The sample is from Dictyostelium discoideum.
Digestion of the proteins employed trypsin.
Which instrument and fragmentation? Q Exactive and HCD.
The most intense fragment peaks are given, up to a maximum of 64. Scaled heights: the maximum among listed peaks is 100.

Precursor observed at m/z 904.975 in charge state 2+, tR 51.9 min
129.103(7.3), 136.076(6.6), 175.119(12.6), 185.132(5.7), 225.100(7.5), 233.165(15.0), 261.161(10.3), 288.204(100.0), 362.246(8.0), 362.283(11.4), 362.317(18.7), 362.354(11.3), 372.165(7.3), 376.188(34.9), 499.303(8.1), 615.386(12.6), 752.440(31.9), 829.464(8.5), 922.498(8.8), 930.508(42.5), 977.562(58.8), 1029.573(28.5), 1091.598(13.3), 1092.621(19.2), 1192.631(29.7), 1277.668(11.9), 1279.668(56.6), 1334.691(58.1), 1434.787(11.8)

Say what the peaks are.
y(2)	288.204
y(8)	977.562
y(12)	1334.691
b(3)	376.188
y(6)	752.440
a(2)	233.165
y(9)	1091.598
y(1)	175.119
y(5)	615.386
y(11)	1277.668
b(2)	261.161

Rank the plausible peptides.
#1 IFDVGGENPQHLVDLR | 99%